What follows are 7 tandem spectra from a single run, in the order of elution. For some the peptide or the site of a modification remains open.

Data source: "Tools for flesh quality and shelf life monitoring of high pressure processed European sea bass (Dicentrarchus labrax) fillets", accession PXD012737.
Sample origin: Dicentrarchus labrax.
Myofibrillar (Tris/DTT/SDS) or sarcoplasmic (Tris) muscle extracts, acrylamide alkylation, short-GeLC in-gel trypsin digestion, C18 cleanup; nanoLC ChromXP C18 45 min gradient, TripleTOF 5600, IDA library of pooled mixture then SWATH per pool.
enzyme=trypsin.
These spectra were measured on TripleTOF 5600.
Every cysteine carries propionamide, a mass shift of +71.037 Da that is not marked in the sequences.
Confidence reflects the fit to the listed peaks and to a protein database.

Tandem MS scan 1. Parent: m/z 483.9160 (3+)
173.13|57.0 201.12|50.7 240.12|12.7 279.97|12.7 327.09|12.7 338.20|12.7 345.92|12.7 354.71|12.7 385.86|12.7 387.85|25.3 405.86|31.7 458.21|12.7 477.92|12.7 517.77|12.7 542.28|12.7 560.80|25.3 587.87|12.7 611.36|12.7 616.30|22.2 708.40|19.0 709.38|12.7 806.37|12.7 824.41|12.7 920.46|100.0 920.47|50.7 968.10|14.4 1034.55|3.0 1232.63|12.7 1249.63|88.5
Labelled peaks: 173.13 (a(2)), 201.12 (b(2)), 477.92 (prec-H2O+++), 560.80 (y(9)++), 616.30 (y(10)-H2O++), 806.37 (y(6)-NH3), 920.46 (y(7)), 1249.63 (y(10))
Interpretation: SIESLPDNQKYR - 90%

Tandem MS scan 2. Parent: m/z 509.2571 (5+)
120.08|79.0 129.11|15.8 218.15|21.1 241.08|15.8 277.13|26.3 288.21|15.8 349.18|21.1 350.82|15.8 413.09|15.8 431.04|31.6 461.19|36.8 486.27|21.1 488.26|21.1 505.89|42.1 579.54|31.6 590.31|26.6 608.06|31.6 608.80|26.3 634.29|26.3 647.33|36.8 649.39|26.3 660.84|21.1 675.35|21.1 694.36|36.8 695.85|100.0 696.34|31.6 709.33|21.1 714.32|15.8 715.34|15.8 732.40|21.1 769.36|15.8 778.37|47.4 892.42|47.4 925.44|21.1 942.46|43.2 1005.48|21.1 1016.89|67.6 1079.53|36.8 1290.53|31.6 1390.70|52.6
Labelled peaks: 120.08 (imm. F), 218.15 (y(2)), 590.31 (y(10)++), 647.33 (y(11)++), 695.85 (y(12)++), 714.32 (y(6)), 1005.48 (b(8)), 1390.70 (y(12))
Interpretation: LNYKVEEEFPNLSKHNNHMAK - 90%

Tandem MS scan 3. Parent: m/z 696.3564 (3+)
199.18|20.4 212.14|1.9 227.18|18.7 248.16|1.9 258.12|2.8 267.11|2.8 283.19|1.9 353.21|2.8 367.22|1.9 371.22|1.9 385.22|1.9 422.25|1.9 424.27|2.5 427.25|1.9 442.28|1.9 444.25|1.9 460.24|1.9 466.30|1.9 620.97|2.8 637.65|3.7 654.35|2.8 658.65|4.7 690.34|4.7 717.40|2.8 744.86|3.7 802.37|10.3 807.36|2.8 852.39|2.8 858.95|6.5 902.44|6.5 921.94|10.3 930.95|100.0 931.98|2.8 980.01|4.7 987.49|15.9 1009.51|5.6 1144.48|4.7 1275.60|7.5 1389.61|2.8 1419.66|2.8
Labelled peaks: 199.18 (a(2)), 227.18 (b(2)), 248.16 (y(2)), 371.22 (b(4)), 385.22 (y(3)), 466.30 (b(5)-H2O), 744.86 (y(12)++), 802.37 (y(13)++), 902.44 (y(15)++), 921.94 (y(16)-H2O++), 930.95 (y(16)++), 987.49 (y(17)++)
Interpretation: LLGSIDVDHTQYRFGHTK - 90%

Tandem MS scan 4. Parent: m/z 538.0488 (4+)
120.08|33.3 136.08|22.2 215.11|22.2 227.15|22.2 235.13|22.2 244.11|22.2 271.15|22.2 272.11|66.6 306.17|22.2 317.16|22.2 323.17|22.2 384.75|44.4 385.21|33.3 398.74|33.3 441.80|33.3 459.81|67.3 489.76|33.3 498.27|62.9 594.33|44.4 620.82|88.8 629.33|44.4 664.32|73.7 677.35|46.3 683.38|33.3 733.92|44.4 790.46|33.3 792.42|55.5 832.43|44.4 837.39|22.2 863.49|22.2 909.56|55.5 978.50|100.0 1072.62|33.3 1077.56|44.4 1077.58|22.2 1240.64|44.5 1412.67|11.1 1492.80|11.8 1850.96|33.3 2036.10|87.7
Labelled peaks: 136.08 (imm. Y), 398.74 (b(7)++), 489.76 (y(9)++), 498.27 (int. PCLL), 620.82 (y(11)++), 664.32 (y(6)), 677.35 (y(12)++), 683.38 (b(6)), 792.42 (y(7)), 909.56 (b(8)), 978.50 (y(9)), 1072.62 (b(9)), 1077.56 (y(10)), 1240.64 (y(11)), 1850.96 (y(16)), 2036.10 (y(18))
Interpretation: IGKPCLLLYVDAKGETMVK - 99%

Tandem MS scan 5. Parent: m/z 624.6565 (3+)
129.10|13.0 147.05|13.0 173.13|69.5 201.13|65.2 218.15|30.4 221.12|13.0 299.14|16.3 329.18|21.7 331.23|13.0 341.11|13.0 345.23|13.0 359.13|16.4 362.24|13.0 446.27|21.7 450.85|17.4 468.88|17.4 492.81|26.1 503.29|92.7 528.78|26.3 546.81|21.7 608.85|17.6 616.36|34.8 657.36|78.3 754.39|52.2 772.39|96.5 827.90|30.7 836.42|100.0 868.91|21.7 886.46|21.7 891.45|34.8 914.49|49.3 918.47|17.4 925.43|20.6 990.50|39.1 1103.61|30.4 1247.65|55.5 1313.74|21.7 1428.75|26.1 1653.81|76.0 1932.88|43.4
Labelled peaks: 129.10 (y(1)-H2O), 173.13 (a(2)), 201.13 (b(2)), 218.15 (y(2)), 329.18 (b(3)), 331.23 (y(3)), 608.85 (y(10)++), 657.36 (y(11)++), 754.39 (y(6)), 772.39 (y(13)++), 827.90 (b(14)++), 836.42 (y(14)++), 891.45 (y(7)), 990.50 (y(8)), 1103.61 (y(9)), 1313.74 (y(11)), 1428.75 (y(12)), 1653.81 (y(14)-H2O)
Interpretation: SLQDDPLLVHYMELAK - 50%; alternatively SLQDDPLLVHYMEIAK - 50%
The I/L forms fit the peaks equally well.

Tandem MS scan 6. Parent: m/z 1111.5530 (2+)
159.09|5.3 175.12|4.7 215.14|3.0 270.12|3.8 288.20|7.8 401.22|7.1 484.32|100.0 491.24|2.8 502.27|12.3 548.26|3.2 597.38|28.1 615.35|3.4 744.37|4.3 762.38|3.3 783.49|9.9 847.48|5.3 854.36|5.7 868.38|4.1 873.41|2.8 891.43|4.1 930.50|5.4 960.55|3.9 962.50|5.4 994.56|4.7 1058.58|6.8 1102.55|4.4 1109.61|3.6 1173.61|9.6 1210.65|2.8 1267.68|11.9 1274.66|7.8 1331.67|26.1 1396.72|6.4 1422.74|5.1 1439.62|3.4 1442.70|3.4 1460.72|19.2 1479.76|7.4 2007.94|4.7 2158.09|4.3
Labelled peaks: 159.09 (imm. W), 175.12 (y(1)), 215.14 (b(2)), 288.20 (y(2)), 401.22 (b(3)), 484.32 (y(4)), 502.27 (b(4)), 548.26 (int. WTIM(+15.99)), 615.35 (b(5)), 744.37 (b(6)-H2O), 762.38 (b(6)), 783.49 (y(6)), 873.41 (b(7)-H2O), 891.43 (b(7)), 1058.58 (y(8)), 1102.55 (prec-H2O++), 1109.61 (y(9)-CH4SO), 1173.61 (y(9)), 1267.68 (y(11)-CH4SO), 1274.66 (y(10)), 1331.67 (y(11)), 1396.72 (y(12)-CH4SO), 1439.62 (b(12)), 1442.70 (y(12)-H2O), 1460.72 (y(12)), 2007.94 (y(16))
Interpretation: TLWTIM(+15.99)EGTDQM(+15.99)WLPVIR - 99%

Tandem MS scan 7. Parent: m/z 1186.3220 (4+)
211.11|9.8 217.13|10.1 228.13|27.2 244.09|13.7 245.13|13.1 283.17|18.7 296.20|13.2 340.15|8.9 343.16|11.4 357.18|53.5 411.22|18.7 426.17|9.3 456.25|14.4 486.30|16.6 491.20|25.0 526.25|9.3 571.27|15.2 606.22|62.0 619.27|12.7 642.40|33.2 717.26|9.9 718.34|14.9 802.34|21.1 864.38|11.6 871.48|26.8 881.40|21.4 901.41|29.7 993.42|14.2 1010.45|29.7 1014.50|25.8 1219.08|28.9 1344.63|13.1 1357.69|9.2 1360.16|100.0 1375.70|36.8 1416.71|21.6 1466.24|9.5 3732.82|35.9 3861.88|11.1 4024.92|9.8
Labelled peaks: 211.11 (b(2)-NH3), 217.13 (int. PF-CO), 228.13 (b(2)), 244.09 (int. NE), 245.13 (int. PF), 283.17 (int. PGK), 296.20 (int. PVV), 340.15 (b(3)-NH3), 343.16 (int. NEV), 357.18 (b(3)), 411.22 (int. DPVV), 426.17 (int. DFY), 456.25 (b(4)), 486.30 (y(4)), 491.20 (int. PFMD), 571.27 (b(5)), 606.22 (int. PFMDD), 642.40 (y(5)), 718.34 (b(6)), 864.38 (b(7)-NH3), 871.48 (y(7)), 881.40 (b(7)), 993.42 (b(8)-NH3), 1010.45 (b(8)), 1219.08 (y(20)++), 1357.69 (y(11)-H2O), 1360.16 (y(23)++), 1375.70 (y(11)), 1416.71 (y(24)++), 1466.24 (y(25)++), 3732.82 (y(32)), 3861.88 (y(33)), 4024.92 (y(34))
Interpretation: LNEVDFYEPFMDDPVVIPGKPYTEDELVDFIEDNDRPTLR - 90%